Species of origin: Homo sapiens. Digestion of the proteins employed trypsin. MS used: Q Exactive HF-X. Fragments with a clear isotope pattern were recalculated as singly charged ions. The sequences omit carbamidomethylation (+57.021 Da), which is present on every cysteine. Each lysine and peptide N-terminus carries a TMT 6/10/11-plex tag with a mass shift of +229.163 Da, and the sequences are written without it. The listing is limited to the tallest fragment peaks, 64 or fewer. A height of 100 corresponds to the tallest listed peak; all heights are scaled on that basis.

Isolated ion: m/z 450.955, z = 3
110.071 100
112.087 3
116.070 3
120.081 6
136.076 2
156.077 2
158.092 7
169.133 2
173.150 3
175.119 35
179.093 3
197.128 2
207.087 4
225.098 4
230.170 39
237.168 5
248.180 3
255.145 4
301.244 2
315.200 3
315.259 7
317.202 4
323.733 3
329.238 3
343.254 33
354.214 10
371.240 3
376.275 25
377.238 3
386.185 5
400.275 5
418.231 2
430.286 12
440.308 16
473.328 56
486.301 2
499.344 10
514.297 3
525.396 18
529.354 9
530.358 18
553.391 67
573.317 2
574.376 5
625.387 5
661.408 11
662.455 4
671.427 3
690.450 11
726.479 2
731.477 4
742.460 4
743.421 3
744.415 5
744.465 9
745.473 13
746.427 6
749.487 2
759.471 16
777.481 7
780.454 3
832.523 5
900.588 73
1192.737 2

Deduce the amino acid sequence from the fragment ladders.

The precursor's neutral mass is 1349.843 Da, given m/z 450.955 and charge 3+.

y series | from C-terminus | start H2O + H+ (19.018):
y1 376.275: +357.257 = K(+229.16)
y2 473.328: +97.053 = P
y3 574.376: +101.048 = T
y4 661.408: +87.032 = S
What remains between the final y ion and the whole peptide (MH+)? 689.44 = an unread stretch

b ladder from the N-terminus, baseline proton = 1.007:
b1 343.254: +342.247 = L/I with the terminal +229.16
b2 440.308: +97.054 = P
b3 553.391: +113.083 = L/I
b4 690.450: +137.059 = H
b5 777.481: +87.031 = S
Final b -> MH+ less water: 555.36 = an unread stretch

We match the spectrum to LPLHSTPK, calculated mass 1349.844 Da. The mass differences alone cannot distinguish L from I.

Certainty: 99%
Fragment assignments: Imm-H (110.071); b3 (553.391); y2 (473.328); tag ion (230.170); b1 (343.254); y1 (376.275); a3 (525.396); b5-18 (759.471); b2 (440.308); y4 (661.408); b4 (690.450); b5 (777.481); a1 (315.259); y2(2+) (237.168); y3 (574.376); a4 (662.455); internal HS-18 (207.087); internal HS (225.098); y5-18 (780.454); a5 (749.487)